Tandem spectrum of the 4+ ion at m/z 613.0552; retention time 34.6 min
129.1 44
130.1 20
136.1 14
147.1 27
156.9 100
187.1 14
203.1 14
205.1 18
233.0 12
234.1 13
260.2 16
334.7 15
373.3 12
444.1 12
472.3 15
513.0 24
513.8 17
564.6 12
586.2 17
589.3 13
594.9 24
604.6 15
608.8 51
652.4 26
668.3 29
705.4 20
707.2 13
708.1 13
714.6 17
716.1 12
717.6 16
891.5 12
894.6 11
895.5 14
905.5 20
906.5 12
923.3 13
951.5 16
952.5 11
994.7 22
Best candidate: KANFSLEDIQHSKGPEPYSSSK
How sure: 90%
Could also be: none
Modified residues: none
Molecular formula: C107H165N29O37
Error: -0.2 ppm
Share of listed intensity explained: 41%
Backbone bonds with an ion: 7 of 21
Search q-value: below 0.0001
Ions assigned:
m/z 147.1: y1
m/z 234.1: y2
m/z 668.3: y6
m/z 334.7: y6^2+
m/z 894.6: y8
m/z 951.5: y9
m/z 652.4: y12^2+
m/z 905.5: b8
m/z 891.5: b16^2+
m/z 594.9: b16^3+
m/z 129.1: y1-H2O
m/z 608.8: p-H2O^4+
m/z 136.1: imm Y
m/z 906.5: b8 isotope
m/z 952.5: y9 isotope

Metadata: Sample species: Mus musculus. Conditions of this sample: strain: Swiss; material: brain synaptic membrane fraction; time: postnatal day 15. Cleaved with trypsin. Instrument and fragmentation method: Orbitrap Fusion, HCD. Low-resolution MS/MS; allow 0.5 m/z on fragment masses.